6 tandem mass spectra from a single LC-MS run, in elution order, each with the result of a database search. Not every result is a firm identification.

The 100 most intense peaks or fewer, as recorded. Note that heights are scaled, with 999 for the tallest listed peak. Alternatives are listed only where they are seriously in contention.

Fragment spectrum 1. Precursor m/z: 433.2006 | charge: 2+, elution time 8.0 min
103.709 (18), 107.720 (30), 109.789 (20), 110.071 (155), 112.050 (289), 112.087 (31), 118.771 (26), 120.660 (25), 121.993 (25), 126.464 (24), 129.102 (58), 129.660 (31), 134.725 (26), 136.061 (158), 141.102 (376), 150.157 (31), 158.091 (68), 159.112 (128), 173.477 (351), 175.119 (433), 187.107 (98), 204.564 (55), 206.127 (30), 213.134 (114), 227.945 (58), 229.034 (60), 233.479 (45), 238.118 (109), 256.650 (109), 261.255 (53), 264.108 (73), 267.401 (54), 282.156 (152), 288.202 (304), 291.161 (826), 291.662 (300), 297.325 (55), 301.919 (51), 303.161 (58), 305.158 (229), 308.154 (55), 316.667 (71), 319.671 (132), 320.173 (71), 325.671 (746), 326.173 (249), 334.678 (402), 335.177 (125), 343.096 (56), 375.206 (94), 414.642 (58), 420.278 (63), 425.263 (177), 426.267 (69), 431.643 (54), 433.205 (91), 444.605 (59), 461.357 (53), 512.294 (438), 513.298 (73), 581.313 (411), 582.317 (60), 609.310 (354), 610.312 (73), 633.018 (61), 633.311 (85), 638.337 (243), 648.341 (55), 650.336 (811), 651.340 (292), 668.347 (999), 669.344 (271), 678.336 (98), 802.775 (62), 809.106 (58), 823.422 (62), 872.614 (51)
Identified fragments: 175.119 -> y1, 288.202 -> y2, 425.263 -> y3, 512.294 -> y4, 256.650 -> y4(2+), 187.107 -> b2, 158.091 -> y1-NH3, 581.313 -> y5-H3PO4, 291.161 -> y5-H3PO4(2+), 668.347 -> y6-H3PO4, 334.678 -> y6-H3PO4(2+), 159.112 -> a2, 110.071 -> H immonium, 112.087 -> R-NH3 immonium, 291.662 -> y5-H3PO4(2+)+i, 335.177 -> y6-H3PO4(2+)+i, 426.267 -> y3+i, 513.298 -> y4+i, 582.317 -> y5-H3PO4+i, 669.344 -> y6-H3PO4+i
Top hit: VSS[+79.9663]SHIR
Confidence: confident
Precursor mass error: +1.3 ppm
Explained intensity: 44%

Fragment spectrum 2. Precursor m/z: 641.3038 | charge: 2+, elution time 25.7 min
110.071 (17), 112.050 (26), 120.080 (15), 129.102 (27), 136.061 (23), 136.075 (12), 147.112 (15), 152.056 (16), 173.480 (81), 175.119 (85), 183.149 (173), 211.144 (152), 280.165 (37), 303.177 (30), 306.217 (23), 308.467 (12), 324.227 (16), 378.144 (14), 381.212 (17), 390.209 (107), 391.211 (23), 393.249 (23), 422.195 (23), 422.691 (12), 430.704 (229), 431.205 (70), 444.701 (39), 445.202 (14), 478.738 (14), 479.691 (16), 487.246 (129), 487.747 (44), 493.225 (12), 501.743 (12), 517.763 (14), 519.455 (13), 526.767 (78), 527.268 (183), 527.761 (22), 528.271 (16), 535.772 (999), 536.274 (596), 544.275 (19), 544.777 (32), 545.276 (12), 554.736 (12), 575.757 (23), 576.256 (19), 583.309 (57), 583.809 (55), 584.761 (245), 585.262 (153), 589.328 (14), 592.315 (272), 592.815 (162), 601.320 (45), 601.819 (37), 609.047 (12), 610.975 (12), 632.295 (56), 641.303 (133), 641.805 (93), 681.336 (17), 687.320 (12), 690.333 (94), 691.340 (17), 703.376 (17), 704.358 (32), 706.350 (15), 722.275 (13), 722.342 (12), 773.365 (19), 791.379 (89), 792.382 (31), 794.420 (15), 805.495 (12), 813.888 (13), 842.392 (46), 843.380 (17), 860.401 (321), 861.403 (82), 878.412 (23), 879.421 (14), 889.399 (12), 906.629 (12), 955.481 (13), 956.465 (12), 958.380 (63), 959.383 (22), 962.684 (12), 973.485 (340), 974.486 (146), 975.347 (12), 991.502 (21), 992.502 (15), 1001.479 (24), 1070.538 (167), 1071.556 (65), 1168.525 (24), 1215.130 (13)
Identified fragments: 175.119 -> y1, 303.177 -> y2, 390.209 -> y3, 527.268 -> y4, 690.333 -> y5, 791.379 -> y6, 958.380 -> y7, 479.691 -> y7(2+), 1168.525 -> y9, 584.761 -> y9(2+), 211.144 -> b2, 324.227 -> b3, 773.365 -> y6-H2O, 860.401 -> y7-H3PO4, 430.704 -> y7-H3PO4(2+), 973.485 -> y8-H3PO4, 487.246 -> y8-H3PO4(2+), 1070.538 -> y9-H3PO4, 535.772 -> y9-H3PO4(2+), 575.757 -> y9-H2O(2+), 306.217 -> b3-H2O, 393.249 -> b4-H3PO4, 794.420 -> b7-H3PO4, 183.149 -> a2, 592.315 -> precursor-H3PO4(2+), 632.295 -> precursor-H2O(2+), 641.303 -> precursor(2+), 378.144 -> PLS[+79.9663] internal, 110.071 -> H immonium, 136.075 -> Y immonium, 391.211 -> y3+i, 431.205 -> y7-H3PO4(2+)+i, 487.747 -> y8-H3PO4(2+)+i, 528.271 -> y4+i, 536.274 -> y9-H3PO4(2+)+i, 576.256 -> y9-H2O(2+)+i, 585.262 -> y9(2+)+i, 592.815 -> precursor-H3PO4(2+)+i, 641.805 -> precursor(2+)+i, 691.340 -> y5+i, 792.382 -> y6+i, 861.403 -> y7-H3PO4+i, 959.383 -> y7+i, 974.486 -> y8-H3PO4+i
Top hit: IPLS[+79.9663]TYHSQR
Confidence: confident
Precursor mass error: +1.2 ppm
Explained intensity: 81%

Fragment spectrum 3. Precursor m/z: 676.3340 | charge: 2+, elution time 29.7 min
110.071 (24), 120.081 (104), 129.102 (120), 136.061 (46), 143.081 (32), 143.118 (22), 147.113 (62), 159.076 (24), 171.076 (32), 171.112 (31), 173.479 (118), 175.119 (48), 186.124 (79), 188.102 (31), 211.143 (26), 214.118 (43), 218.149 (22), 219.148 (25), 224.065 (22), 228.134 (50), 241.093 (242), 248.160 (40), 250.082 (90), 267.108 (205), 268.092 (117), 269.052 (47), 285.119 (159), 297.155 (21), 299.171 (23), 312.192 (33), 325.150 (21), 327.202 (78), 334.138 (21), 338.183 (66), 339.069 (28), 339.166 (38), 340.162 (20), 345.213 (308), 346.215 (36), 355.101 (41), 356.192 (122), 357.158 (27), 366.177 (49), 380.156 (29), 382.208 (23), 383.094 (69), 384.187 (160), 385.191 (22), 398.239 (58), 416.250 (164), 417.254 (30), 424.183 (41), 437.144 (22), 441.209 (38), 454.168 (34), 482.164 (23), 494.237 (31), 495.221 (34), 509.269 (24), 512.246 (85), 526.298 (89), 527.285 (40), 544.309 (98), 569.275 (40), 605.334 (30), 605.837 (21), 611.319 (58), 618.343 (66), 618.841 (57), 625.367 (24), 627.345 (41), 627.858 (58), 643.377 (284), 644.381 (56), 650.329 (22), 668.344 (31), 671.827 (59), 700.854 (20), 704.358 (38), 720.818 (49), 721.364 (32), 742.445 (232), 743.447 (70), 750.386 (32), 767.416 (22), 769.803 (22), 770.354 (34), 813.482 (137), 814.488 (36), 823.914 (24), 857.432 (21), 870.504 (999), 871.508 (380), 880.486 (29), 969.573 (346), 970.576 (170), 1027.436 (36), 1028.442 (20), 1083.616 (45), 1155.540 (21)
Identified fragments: 147.113 -> y1, 248.160 -> y2, 345.213 -> y3, 416.250 -> y4, 544.309 -> y5, 643.377 -> y6, 742.445 -> y7, 813.482 -> y8, 870.504 -> y9, 969.573 -> y10, 1083.616 -> y11, 269.052 -> b2, 383.094 -> b3, 482.164 -> b4, 129.102 -> y1-H2O, 327.202 -> y3-H2O, 398.239 -> y4-H2O, 526.298 -> y5-H2O, 527.285 -> y5-NH3, 625.367 -> y6-H2O, 171.076 -> b2-H3PO4, 285.119 -> b3-H3PO4, 384.187 -> b4-H3PO4, 441.209 -> b5-H3PO4, 512.246 -> b6-H3PO4, 611.319 -> b7-H3PO4, 355.101 -> a3, 454.168 -> a4, 627.345 -> precursor-H3PO4(2+), 143.118 -> AV-CO internal, 171.112 -> AV internal, 186.124 -> NV-CO internal, 214.118 -> NV internal, 228.134 -> VQ internal, 297.155 -> QAP internal, 299.171 -> VQA internal, 346.215 -> y3+i, 385.191 -> b4-H3PO4+i, 417.254 -> y4+i, 644.381 -> y6+i, 743.447 -> y7+i, 814.488 -> y8+i, 871.508 -> y9+i, 970.576 -> y10+i
Top hit: ST[+79.9663]NVGAVVQAPTK
Confidence: leaning
Next best: S[+79.9663]TNVGAVVQAPTK - doubtful
The fragments leave the site open.

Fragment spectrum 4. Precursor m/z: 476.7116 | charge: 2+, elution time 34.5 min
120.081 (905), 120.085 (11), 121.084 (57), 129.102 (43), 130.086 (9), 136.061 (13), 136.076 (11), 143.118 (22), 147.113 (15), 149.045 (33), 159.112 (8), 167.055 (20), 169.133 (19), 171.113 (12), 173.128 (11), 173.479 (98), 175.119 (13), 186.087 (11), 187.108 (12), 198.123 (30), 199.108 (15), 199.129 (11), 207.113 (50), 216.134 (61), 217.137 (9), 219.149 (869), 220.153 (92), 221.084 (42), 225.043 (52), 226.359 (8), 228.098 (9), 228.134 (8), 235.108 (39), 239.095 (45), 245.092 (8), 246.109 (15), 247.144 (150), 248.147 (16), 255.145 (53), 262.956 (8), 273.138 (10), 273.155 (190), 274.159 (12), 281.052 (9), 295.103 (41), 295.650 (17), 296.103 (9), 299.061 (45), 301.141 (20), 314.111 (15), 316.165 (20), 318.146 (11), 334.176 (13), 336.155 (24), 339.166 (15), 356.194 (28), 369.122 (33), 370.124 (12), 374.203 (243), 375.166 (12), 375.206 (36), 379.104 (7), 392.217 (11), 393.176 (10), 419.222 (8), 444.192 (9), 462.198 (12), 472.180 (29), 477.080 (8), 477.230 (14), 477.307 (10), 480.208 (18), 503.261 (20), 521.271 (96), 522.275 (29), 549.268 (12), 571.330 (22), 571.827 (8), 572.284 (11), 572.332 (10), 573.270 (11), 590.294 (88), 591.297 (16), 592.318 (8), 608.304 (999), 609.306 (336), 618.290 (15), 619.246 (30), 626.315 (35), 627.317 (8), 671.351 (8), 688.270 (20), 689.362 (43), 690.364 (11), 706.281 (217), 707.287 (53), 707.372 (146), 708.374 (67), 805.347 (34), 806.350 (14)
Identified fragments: 147.113 -> y1, 314.111 -> y2, 472.180 -> y4, 619.246 -> y5, 706.281 -> y6, 805.347 -> y7, 247.144 -> b2, 334.176 -> b3, 129.102 -> y1-H2O, 130.086 -> y1-NH3, 216.134 -> y2-H3PO4, 273.155 -> y3-H3PO4, 374.203 -> y4-H3PO4, 521.271 -> y5-H3PO4, 608.304 -> y6-H3PO4, 688.270 -> y6-H2O, 707.372 -> y7-H3PO4, 316.165 -> b3-H2O, 219.149 -> a2, 159.112 -> VS-CO internal, 187.108 -> VS internal, 207.113 -> SF-CO internal, 235.108 -> SF internal, 318.146 -> SFT-H2O internal, 336.155 -> SFT internal, 393.176 -> SFTG internal, 120.081 -> F immonium, 121.084 -> F immonium+i, 217.137 -> y2-H3PO4+i, 220.153 -> a2+i, 248.147 -> b2+i, 274.159 -> y3-H3PO4+i, 375.206 -> y4-H3PO4+i, 522.275 -> y5-H3PO4+i, 609.306 -> y6-H3PO4+i, 707.287 -> y6+i, 708.374 -> y7-H3PO4+i, 806.350 -> y7+i
Top hit: FVSFTGS[+79.9663]K
Confidence: confident
Precursor mass error: -1.7 ppm
Explained intensity: 80%

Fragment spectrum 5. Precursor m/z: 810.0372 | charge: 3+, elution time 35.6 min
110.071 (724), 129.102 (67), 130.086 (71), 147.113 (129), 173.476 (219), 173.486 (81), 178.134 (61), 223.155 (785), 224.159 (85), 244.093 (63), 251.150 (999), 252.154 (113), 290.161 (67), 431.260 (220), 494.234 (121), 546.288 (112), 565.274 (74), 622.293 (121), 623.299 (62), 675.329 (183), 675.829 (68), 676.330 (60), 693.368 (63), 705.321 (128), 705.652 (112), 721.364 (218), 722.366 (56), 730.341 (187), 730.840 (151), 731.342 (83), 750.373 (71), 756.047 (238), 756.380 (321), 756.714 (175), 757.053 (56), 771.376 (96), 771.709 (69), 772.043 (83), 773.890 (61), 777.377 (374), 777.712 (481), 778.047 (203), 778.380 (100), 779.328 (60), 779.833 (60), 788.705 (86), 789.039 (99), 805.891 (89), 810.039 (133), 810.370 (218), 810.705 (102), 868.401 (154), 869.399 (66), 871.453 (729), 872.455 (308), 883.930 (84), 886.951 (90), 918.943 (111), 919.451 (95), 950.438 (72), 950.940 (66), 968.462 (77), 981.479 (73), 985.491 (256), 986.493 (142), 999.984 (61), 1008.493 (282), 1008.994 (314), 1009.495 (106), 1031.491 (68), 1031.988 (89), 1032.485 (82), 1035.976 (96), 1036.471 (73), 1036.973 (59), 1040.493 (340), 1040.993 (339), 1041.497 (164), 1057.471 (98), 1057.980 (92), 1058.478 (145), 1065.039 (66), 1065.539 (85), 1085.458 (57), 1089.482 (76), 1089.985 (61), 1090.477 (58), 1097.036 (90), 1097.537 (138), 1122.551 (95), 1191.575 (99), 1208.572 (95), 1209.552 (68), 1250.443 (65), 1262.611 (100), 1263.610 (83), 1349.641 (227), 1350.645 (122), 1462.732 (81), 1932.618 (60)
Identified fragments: 147.113 -> y1, 431.260 -> y4, 546.288 -> y5, 675.329 -> y6, 871.453 -> y8, 985.491 -> y9, 1122.551 -> y10, 1089.482 -> y21(2+), 251.150 -> b2, 494.234 -> b5, 565.274 -> b6, 622.293 -> b7, 721.364 -> b8, 868.401 -> b9, 981.479 -> b10, 779.328 -> b15(2+), 129.102 -> y1-H2O, 130.086 -> y1-NH3, 968.462 -> y9-NH3, 1191.575 -> y11-H3PO4, 1262.611 -> y12-H3PO4, 1349.641 -> y13-H3PO4, 1462.732 -> y14-H3PO4, 918.943 -> y18-H3PO4(2+), 1040.493 -> y21-H3PO4(2+), 1097.036 -> y22-H3PO4(2+), 290.161 -> b3-H2O, 1208.572 -> b13-H3PO4, 730.341 -> b15-H3PO4(2+), 950.438 -> b19-H3PO4(2+), 1035.976 -> b21-H3PO4(2+), 223.155 -> a2, 693.368 -> a8, 777.377 -> precursor-H3PO4(3+), 788.705 -> precursor-CH4SO(3+), 810.039 -> precursor(3+), 244.093 -> GAD internal, 110.071 -> H immonium, 224.159 -> a2+i, 252.154 -> b2+i, 623.299 -> b7+i, 676.330 -> y6+i, 722.366 -> b8+i, 730.840 -> b15-H3PO4(2+)+i, 731.342 -> b15-H3PO4(2+)+2i, 777.712 -> precursor-H3PO4(3+)+i, 778.047 -> precursor-H3PO4(3+)+2i, 778.380 -> precursor-H3PO4(3+)+3i, 779.833 -> b15(2+)+i, 789.039 -> precursor-CH4SO(3+)+i, 810.370 -> precursor(3+)+i, 810.705 -> precursor(3+)+2i, 869.399 -> b9+i, 872.455 -> y8+i, 919.451 -> y18-H3PO4(2+)+i, 950.940 -> b19-H3PO4(2+)+i, 986.493 -> y9+i, 1036.471 -> b21-H3PO4(2+)+i, 1036.973 -> b21-H3PO4(2+)+2i, 1040.993 -> y21-H3PO4(2+)+i, 1041.497 -> y21-H3PO4(2+)+2i, 1089.985 -> y21(2+)+i, 1090.477 -> y21(2+)+2i, 1097.537 -> y22-H3PO4(2+)+i, 1263.610 -> y12-H3PO4+i, 1350.645 -> y13-H3PO4+i
Top hit: HLGADAGVM[+15.9949]ISAS[+79.9663]HNPVEDNGIK
Confidence: confident
Precursor mass error: +0.3 ppm
Explained intensity: 75%

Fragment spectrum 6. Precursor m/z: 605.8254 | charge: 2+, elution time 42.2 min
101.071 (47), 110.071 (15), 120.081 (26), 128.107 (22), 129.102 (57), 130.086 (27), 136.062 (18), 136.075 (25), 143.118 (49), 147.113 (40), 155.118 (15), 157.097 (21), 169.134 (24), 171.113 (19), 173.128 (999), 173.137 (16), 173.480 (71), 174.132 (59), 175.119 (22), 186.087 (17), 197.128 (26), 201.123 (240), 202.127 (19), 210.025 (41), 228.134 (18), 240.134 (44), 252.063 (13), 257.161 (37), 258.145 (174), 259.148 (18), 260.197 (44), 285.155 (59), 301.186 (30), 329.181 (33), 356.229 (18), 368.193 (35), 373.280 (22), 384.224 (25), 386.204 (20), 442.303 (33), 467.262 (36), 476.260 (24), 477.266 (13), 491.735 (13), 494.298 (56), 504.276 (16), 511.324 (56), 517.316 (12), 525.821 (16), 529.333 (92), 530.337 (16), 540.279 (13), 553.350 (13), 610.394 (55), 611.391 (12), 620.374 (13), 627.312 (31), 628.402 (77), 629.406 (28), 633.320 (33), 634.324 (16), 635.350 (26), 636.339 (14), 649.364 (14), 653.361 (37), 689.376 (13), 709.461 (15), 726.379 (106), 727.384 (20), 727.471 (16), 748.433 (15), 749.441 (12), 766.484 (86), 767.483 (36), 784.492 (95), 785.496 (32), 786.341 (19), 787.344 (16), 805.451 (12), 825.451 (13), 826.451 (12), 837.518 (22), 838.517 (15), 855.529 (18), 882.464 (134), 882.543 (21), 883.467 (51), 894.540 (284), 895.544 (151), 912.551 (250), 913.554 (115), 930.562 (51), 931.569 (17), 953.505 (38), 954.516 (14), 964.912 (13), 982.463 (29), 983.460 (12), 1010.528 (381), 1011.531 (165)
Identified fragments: 147.113 -> y1, 260.197 -> y2, 373.280 -> y3, 540.279 -> y4, 627.312 -> y5, 726.379 -> y6, 825.451 -> y7, 882.464 -> y8, 953.505 -> y9, 1010.528 -> y10, 201.123 -> b2, 258.145 -> b3, 329.181 -> b4, 386.204 -> b5, 129.102 -> y1-H2O, 130.086 -> y1-NH3, 442.303 -> y4-H3PO4, 529.333 -> y5-H3PO4, 628.402 -> y6-H3PO4, 727.471 -> y7-H3PO4, 784.492 -> y8-H3PO4, 855.529 -> y9-H3PO4, 912.551 -> y10-H3PO4, 240.134 -> b3-H2O, 368.193 -> b5-H2O, 467.262 -> b6-H2O, 653.361 -> b8-H2O, 173.128 -> a2, 301.186 -> a4, 157.097 -> VG internal, 186.087 -> GAG internal, 228.134 -> VGA internal, 285.155 -> VGAG internal, 174.132 -> a2+i, 202.127 -> b2+i, 259.148 -> b3+i, 530.337 -> y5-H3PO4+i, 629.406 -> y6-H3PO4+i, 727.384 -> y6+i, 785.496 -> y8-H3PO4+i, 826.451 -> y7+i, 883.467 -> y8+i, 913.554 -> y10-H3PO4+i, 954.516 -> y9+i, 1011.531 -> y10+i
Top hit: TVGAGVVSS[+79.9663]IIK
Confidence: fairly confident
Next best: TVGAGVVS[+79.9663]SIIK - doubtful
The fragments leave the site open.
Precursor mass error: -0.6 ppm
Explained intensity: 68%

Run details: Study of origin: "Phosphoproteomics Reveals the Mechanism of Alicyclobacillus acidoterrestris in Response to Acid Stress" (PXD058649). The origin of the sample is Alicyclobacillus acidoterrestris. The study asks how the juice-spoilage bacterium Alicyclobacillus acidoterrestris responds to acid stress at the level of protein phosphorylation. Log-phase cells were moved into medium at pH 2.0, 2.5, 3.0 or 4.0 (control) for 20 or 60 minutes and analysed by quantitative phosphoproteomics. Recorded for this sample: material: cells; medium: AAM medium. Digestion protease: trypsin. Recorded with HCD fragmentation (instrument: Q Exactive HF).